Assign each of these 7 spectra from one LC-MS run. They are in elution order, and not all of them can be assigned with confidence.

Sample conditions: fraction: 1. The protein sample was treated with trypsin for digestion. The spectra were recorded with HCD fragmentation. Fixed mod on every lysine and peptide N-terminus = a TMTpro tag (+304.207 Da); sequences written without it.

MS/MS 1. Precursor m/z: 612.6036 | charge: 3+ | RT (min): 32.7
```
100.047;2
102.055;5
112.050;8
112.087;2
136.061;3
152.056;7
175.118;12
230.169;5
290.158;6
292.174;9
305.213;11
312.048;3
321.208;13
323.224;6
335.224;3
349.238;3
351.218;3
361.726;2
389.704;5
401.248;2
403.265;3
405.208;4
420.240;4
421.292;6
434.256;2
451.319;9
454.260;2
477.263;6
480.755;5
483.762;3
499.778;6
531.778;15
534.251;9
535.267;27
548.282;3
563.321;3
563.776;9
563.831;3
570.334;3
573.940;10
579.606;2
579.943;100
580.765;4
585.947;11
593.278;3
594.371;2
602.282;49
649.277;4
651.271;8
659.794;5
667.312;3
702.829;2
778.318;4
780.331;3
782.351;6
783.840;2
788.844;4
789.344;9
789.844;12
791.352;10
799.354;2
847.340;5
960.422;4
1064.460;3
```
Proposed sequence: DDSRIS(+79.97)EDETER
Assignment confidence: 99%
Could also be: nothing close
PTMs: phosphorylation on S6 | Elemental formula: C63[13C]7H116N19[15N]2O34P | Intensity explained: 54% | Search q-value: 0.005 | Neutral mass: 1834.789 Da
Ion assignments:
```
100.047;2 (?)
102.055;5 (Imm-E)
112.050;8 (?)
112.087;2 (Imm-R-NH3)
136.061;3 (?)
152.056;7 (?)
175.118;12 (y1)
230.169;5 (?)
290.158;6 (?)
292.174;9 (?)
305.213;11 (tag ion)
312.048;3 (?)
321.208;13 (?)
323.224;6 (?)
335.224;3 (?)
349.238;3 (?)
351.218;3 (?)
361.726;2 (?)
389.704;5 (b4(2+))
401.248;2 (?)
403.265;3 (?)
405.208;4 (y3)
420.240;4 (b1)
421.292;6 (?)
434.256;2 (?)
451.319;9 (?)
454.260;2 (?)
477.263;6 (?)
480.755;5 (b6-H3PO4(2+))
483.762;3 (?)
499.778;6 (?)
531.778;15 (?)
534.251;9 (y4)
535.267;27 (b2)
548.282;3 (?)
563.321;3 (?)
563.776;9 (?)
563.831;3 (?)
570.334;3 (?)
573.940;10 (?)
579.606;2 (?)
579.943;100 (precursor-H3PO4(3+))
580.765;4 (?)
585.947;11 (?)
593.278;3 (?)
594.371;2 (?)
602.282;49 (y10-H3PO4(2+))
649.277;4 (y5)
651.271;8 (y10(2+))
659.794;5 (y11-H3PO4(2+))
667.312;3 (b9-H3PO4(2+))
702.829;2 (?)
778.318;4 (y6)
780.331;3 (?)
782.351;6 (b11-H3PO4(2+))
783.840;2 (?)
788.844;4 (?)
789.344;9 (?)
789.844;12 (?)
791.352;10 (?)
799.354;2 (?)
847.340;5 (y7-H3PO4)
960.422;4 (y8-H3PO4)
1064.460;3 (?)
```

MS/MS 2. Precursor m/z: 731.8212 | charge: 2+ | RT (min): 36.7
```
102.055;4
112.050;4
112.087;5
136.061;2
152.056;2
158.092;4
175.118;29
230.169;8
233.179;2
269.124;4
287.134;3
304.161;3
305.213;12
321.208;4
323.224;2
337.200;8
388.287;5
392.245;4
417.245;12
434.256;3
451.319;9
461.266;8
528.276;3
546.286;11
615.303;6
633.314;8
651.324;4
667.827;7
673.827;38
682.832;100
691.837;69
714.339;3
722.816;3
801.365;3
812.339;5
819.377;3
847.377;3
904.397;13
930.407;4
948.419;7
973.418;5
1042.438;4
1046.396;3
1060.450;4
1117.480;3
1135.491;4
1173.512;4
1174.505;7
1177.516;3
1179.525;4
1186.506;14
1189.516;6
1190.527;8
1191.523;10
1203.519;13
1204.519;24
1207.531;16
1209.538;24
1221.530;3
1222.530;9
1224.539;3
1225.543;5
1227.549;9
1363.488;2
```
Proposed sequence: SS(+79.97)GDGEELER
Assignment confidence: 99%
Could also be: nothing close
PTMs: phosphorylation on S2 | Elemental formula: C49[13C]7H93N14[15N]2O27P | Intensity explained: 40% | Neutral mass: 1461.628 Da
Ion assignments:
```
102.055;4 (Imm-E)
112.050;4 (?)
112.087;5 (Imm-R-NH3)
136.061;2 (?)
152.056;2 (?)
158.092;4 (y1-NH3)
175.118;29 (y1)
230.169;8 (?)
233.179;2 (?)
269.124;4 (?)
287.134;3 (y2-NH3)
304.161;3 (y2)
305.213;12 (tag ion)
321.208;4 (?)
323.224;2 (?)
337.200;8 (?)
388.287;5 (?)
392.245;4 (b1)
417.245;12 (y3)
434.256;3 (?)
451.319;9 (?)
461.266;8 (b2-H3PO4)
528.276;3 (y4-H2O)
546.286;11 (y4)
615.303;6 (?)
633.314;8 (b4-H3PO4)
651.324;4 (?)
667.827;7 (?)
673.827;38 (?)
682.832;100 (precursor-H3PO4(2+))
691.837;69 (?)
714.339;3 (y6-H2O)
722.816;3 (precursor-H2O(2+))
801.365;3 (?)
812.339;5 (?)
819.377;3 (b6-H3PO4)
847.377;3 (y7)
904.397;13 (y8)
930.407;4 (?)
948.419;7 (b7-H3PO4)
973.418;5 (y9-H3PO4)
1042.438;4 (?)
1046.396;3 (b7)
1060.450;4 (?)
1117.480;3 (?)
1135.491;4 (?)
1173.512;4 (?)
1174.505;7 (?)
1177.516;3 (?)
1179.525;4 (?)
1186.506;14 (?)
1189.516;6 (?)
1190.527;8 (?)
1191.523;10 (?)
1203.519;13 (?)
1204.519;24 (?)
1207.531;16 (?)
1209.538;24 (?)
1221.530;3 (?)
1222.530;9 (?)
1224.539;3 (?)
1225.543;5 (?)
1227.549;9 (?)
1363.488;2 (?)
```

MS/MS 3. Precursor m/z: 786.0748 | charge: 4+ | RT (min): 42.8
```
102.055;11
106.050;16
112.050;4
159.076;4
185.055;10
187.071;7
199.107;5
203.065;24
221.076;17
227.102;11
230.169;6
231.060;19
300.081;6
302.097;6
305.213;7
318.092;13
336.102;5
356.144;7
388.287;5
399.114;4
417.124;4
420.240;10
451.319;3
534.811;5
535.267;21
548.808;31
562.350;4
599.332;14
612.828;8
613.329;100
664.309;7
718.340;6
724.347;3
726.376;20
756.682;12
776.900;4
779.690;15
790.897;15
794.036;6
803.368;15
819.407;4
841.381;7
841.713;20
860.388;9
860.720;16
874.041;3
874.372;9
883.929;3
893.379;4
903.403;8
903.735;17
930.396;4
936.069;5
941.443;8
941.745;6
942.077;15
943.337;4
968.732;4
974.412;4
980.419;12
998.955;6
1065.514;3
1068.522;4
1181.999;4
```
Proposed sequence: DDEKEPEEGEDDRDS(+79.97)ANGEDDS
Assignment confidence: 90%
Could also be: nothing close
PTMs: phosphorylation on S15 | Elemental formula: C108[13C]14H188N29[15N]4O61P | Intensity explained: 64% | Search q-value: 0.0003 | Neutral mass: 3140.270 Da
Ion assignments:
```
102.055;11 (Imm-E)
106.050;16 (y1)
112.050;4 (?)
159.076;4 (EG-CO internal)
185.055;10 (?)
187.071;7 (EG internal)
199.107;5 (EP-CO internal)
203.065;24 (y2-H2O)
221.076;17 (y2)
227.102;11 (EP internal)
230.169;6 (?)
231.060;19 (DD internal)
300.081;6 (?)
302.097;6 (GED internal)
305.213;7 (tag ion)
318.092;13 (y3-H2O)
336.102;5 (y3)
356.144;7 (EPE internal)
388.287;5 (?)
399.114;4 (?)
417.124;4 (GEDD internal)
420.240;10 (b1)
451.319;3 (?)
534.811;5 (?)
535.267;21 (b2)
548.808;31 (b4(2+))
562.350;4 (EK internal)
599.332;14 (?)
612.828;8 (?)
613.329;100 (b5(2+))
664.309;7 (b3)
718.340;6 (b13(3+))
724.347;3 (?)
726.376;20 (b7(2+))
756.682;12 (b14(3+))
776.900;4 (?)
779.690;15 (?)
790.897;15 (b8(2+))
794.036;6 (?)
803.368;15 (?)
819.407;4 (b9(2+))
841.381;7 (?)
841.713;20 (?)
860.388;9 (?)
860.720;16 (?)
874.041;3 (b17(3+))
874.372;9 (b17(3+) M+1)
883.929;3 (b10(2+))
893.379;4 (?)
903.403;8 (?)
903.735;17 (?)
930.396;4 (?)
936.069;5 (b19(3+))
941.443;8 (b11(2+))
941.745;6 (?)
942.077;15 (?)
943.337;4 (?)
968.732;4 (?)
974.412;4 (b20(3+))
980.419;12 (?)
998.955;6 (b12(2+))
1065.514;3 (?)
1068.522;4 (?)
1181.999;4 (?)
```

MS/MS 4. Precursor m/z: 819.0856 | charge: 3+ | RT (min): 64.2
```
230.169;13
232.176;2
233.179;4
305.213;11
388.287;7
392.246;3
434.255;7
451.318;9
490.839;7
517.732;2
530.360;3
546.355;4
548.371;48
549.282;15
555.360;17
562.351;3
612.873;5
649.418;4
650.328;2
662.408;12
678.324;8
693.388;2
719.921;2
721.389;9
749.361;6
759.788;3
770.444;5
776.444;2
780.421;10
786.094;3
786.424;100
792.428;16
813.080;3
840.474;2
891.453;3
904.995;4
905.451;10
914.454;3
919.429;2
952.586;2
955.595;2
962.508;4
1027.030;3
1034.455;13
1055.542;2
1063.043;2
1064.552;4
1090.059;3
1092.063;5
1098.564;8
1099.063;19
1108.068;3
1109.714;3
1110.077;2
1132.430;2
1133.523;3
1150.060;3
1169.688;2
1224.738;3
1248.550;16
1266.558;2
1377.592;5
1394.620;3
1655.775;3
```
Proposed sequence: EDEAS(+79.97)TDVDEKPK
Assignment confidence: 95%
Could also be: nothing close
PTMs: phosphorylation on S5 | Elemental formula: C83[13C]21H171N18[15N]6O40P | Intensity explained: 69% | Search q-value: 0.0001 | Neutral mass: 2454.235 Da
Ion assignments:
```
230.169;13 (?)
232.176;2 (?)
233.179;4 (?)
305.213;11 (tag ion)
388.287;7 (?)
392.246;3 (?)
434.255;7 (b1)
451.318;9 (y1)
490.839;7 (y3(2+))
517.732;2 (?)
530.360;3 (y2-H2O)
546.355;4 (y4-H2O(2+))
548.371;48 (y2)
549.282;15 (b2)
555.360;17 (y4(2+))
562.351;3 (EK internal)
612.873;5 (y5(2+))
649.418;4 (?)
650.328;2 (a3)
662.408;12 (y6(2+))
678.324;8 (b3)
693.388;2 (?)
719.921;2 (y7(2+))
721.389;9 (?)
749.361;6 (b4)
759.788;3 (?)
770.444;5 (y8(2+))
776.444;2 (VDEK internal)
780.421;10 (?)
786.094;3 (?)
786.424;100 (precursor-H3PO4(3+))
792.428;16 (?)
813.080;3 (precursor-H2O(3+))
840.474;2 (y10-H3PO4(2+))
891.453;3 (?)
904.995;4 (y11-H3PO4(2+))
905.451;10 (b11-H3PO4(2+))
914.454;3 (?)
919.429;2 (b6-H3PO4)
952.586;2 (?)
955.595;2 (?)
962.508;4 (y12-H3PO4(2+))
1027.030;3 (?)
1034.455;13 (b7-H3PO4)
1055.542;2 (?)
1063.043;2 (?)
1064.552;4 (?)
1090.059;3 (?)
1092.063;5 (?)
1098.564;8 (?)
1099.063;19 (?)
1108.068;3 (?)
1109.714;3 (y4)
1110.077;2 (?)
1132.430;2 (b7)
1133.523;3 (b8-H3PO4)
1150.060;3 (?)
1169.688;2 (?)
1224.738;3 (y5)
1248.550;16 (b9-H3PO4)
1266.558;2 (?)
1377.592;5 (b10-H3PO4)
1394.620;3 (?)
1655.775;3 (?)
```

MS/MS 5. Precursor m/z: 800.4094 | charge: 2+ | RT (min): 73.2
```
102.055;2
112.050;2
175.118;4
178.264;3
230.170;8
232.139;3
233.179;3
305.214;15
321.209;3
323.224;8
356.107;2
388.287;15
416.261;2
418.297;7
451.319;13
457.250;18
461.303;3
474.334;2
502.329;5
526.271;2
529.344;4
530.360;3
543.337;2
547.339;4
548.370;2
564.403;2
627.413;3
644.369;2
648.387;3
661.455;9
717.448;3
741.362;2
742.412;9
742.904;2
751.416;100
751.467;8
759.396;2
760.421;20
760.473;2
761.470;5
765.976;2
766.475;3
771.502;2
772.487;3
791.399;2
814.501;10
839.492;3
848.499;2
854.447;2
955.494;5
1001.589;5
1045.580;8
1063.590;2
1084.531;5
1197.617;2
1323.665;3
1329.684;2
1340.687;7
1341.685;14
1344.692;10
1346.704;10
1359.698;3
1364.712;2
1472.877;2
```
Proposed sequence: LETLSQS(+79.97)PQGR
Assignment confidence: 99%
Could also be: nothing close
PTMs: phosphorylation on S7 | Elemental formula: C58[13C]7H112N17[15N]2O25P | Intensity explained: 46% | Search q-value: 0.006 | Neutral mass: 1598.804 Da
Ion assignments:
```
102.055;2 (Imm-E)
112.050;2 (?)
175.118;4 (y1)
178.264;3 (?)
230.170;8 (?)
232.139;3 (y2)
233.179;3 (?)
305.214;15 (tag ion)
321.209;3 (?)
323.224;8 (?)
356.107;2 (?)
388.287;15 (?)
416.261;2 (?)
418.297;7 (b1)
451.319;13 (?)
457.250;18 (y4)
461.303;3 (?)
474.334;2 (?)
502.329;5 (?)
526.271;2 (y5-H3PO4)
529.344;4 (?)
530.360;3 (?)
543.337;2 (?)
547.339;4 (b2)
548.370;2 (?)
564.403;2 (?)
627.413;3 (?)
644.369;2 (?)
648.387;3 (b3)
661.455;9 (?)
717.448;3 (?)
741.362;2 (y7-H3PO4)
742.412;9 (?)
742.904;2 (?)
751.416;100 (precursor-H3PO4(2+))
751.467;8 (?)
759.396;2 (?)
760.421;20 (?)
760.473;2 (?)
761.470;5 (b4)
765.976;2 (?)
766.475;3 (?)
771.502;2 (?)
772.487;3 (?)
791.399;2 (precursor-H2O(2+))
814.501;10 (?)
839.492;3 (?)
848.499;2 (b5)
854.447;2 (y8-H3PO4)
955.494;5 (y9-H3PO4)
1001.589;5 (?)
1045.580;8 (b7-H3PO4)
1063.590;2 (?)
1084.531;5 (y10-H3PO4)
1197.617;2 (?)
1323.665;3 (?)
1329.684;2 (?)
1340.687;7 (?)
1341.685;14 (?)
1344.692;10 (?)
1346.704;10 (?)
1359.698;3 (?)
1364.712;2 (?)
1472.877;2 (?)
```

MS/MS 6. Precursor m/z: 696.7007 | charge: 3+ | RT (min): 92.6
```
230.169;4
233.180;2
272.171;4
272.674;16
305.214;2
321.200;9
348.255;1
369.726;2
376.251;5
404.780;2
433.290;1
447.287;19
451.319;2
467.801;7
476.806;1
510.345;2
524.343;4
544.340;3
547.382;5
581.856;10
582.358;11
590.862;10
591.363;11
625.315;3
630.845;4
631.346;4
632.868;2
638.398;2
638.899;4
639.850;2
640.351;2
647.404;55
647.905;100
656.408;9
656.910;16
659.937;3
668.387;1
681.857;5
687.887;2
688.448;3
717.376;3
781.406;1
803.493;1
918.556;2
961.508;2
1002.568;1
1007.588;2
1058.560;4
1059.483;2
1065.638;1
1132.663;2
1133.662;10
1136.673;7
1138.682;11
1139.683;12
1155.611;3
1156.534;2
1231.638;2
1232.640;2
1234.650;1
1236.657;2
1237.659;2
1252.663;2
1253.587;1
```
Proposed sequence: AAPPPPPPPPPLESS(+79.97)PR
Assignment confidence: 65%
Could also be: AAPPPPPPPPPLES(+79.97)SPR [20%]
Too few site-determining ions to place the modification firmly.
Neutral mass: 2087.080 Da
Ion assignments (top candidate):
```
230.169;4 (?)
233.180;2 (?)
272.171;4 (y2)
272.674;16 (?)
305.214;2 (tag ion)
321.200;9 (?)
348.255;1 (a1)
369.726;2 (?)
376.251;5 (b1)
404.780;2 (?)
433.290;1 (?)
447.287;19 (b2)
451.319;2 (?)
467.801;7 (?)
476.806;1 (?)
510.345;2 (?)
524.343;4 (?)
544.340;3 (b3)
547.382;5 (?)
581.856;10 (?)
582.358;11 (?)
590.862;10 (?)
591.363;11 (?)
625.315;3 (?)
630.845;4 (?)
631.346;4 (?)
632.868;2 (?)
638.398;2 (?)
638.899;4 (?)
639.850;2 (?)
640.351;2 (?)
647.404;55 (?)
647.905;100 (?)
656.408;9 (?)
656.910;16 (?)
659.937;3 (?)
668.387;1 (?)
681.857;5 (?)
687.887;2 (?)
688.448;3 (?)
717.376;3 (?)
781.406;1 (?)
803.493;1 (?)
918.556;2 (?)
961.508;2 (y9-H3PO4)
1002.568;1 (?)
1007.588;2 (?)
1058.560;4 (y10-H3PO4)
1059.483;2 (y9)
1065.638;1 (?)
1132.663;2 (?)
1133.662;10 (?)
1136.673;7 (?)
1138.682;11 (?)
1139.683;12 (?)
1155.611;3 (y11-H3PO4)
1156.534;2 (y10)
1231.638;2 (?)
1232.640;2 (?)
1234.650;1 (?)
1236.657;2 (?)
1237.659;2 (?)
1252.663;2 (y12-H3PO4)
1253.587;1 (y11)
```

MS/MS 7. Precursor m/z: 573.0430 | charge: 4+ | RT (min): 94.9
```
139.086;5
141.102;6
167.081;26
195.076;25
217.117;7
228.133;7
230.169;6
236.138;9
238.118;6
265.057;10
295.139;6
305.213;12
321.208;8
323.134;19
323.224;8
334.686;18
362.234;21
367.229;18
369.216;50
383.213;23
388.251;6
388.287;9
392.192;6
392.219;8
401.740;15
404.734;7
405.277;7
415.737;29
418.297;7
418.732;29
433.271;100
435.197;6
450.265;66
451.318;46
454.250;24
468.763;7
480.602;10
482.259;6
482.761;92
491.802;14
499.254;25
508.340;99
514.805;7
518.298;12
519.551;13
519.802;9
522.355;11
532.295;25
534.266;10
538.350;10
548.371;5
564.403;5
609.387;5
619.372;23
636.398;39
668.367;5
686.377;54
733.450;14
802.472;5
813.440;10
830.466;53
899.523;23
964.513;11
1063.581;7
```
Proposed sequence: GAPSS(+79.97)PAAGVLPS(+79.97)PQGK
Assignment confidence: 70%
Could also be: GAPS(+79.97)SPAAGVLPS(+79.97)PQGK [25%]
Too few site-determining ions to place the modification firmly.
Neutral mass: 2288.143 Da
Ion assignments (top candidate):
```
139.086;5 (?)
141.102;6 (?)
167.081;26 (?)
195.076;25 (?)
217.117;7 (?)
228.133;7 (AGV internal)
230.169;6 (?)
236.138;9 (?)
238.118;6 (?)
265.057;10 (S(+79.97)P internal)
295.139;6 (?)
305.213;12 (tag ion)
321.208;8 (?)
323.134;19 (?)
323.224;8 (?)
334.686;18 (?)
362.234;21 (b1)
367.229;18 (y4(2+))
369.216;50 (?)
383.213;23 (?)
388.251;6 (?)
388.287;9 (?)
392.192;6 (?)
392.219;8 (?)
401.740;15 (y5-H3PO4(2+))
404.734;7 (?)
405.277;7 (a2)
415.737;29 (?)
418.297;7 (?)
418.732;29 (?)
433.271;100 (b2)
435.197;6 (?)
450.265;66 (y6-H3PO4(2+))
451.318;46 (y1)
454.250;24 (?)
468.763;7 (?)
480.602;10 (?)
482.259;6 (?)
482.761;92 (?)
491.802;14 (?)
499.254;25 (y6(2+))
508.340;99 (y2)
514.805;7 (?)
518.298;12 (?)
519.551;13 (?)
519.802;9 (?)
522.355;11 (?)
532.295;25 (?)
534.266;10 (?)
538.350;10 (?)
548.371;5 (?)
564.403;5 (?)
609.387;5 (?)
619.372;23 (y3-NH3)
636.398;39 (y3)
668.367;5 (?)
686.377;54 (b5-H3PO4)
733.450;14 (y4)
802.472;5 (y5-H3PO4)
813.440;10 (?)
830.466;53 (?)
899.523;23 (y6-H3PO4)
964.513;11 (?)
1063.581;7 (?)
```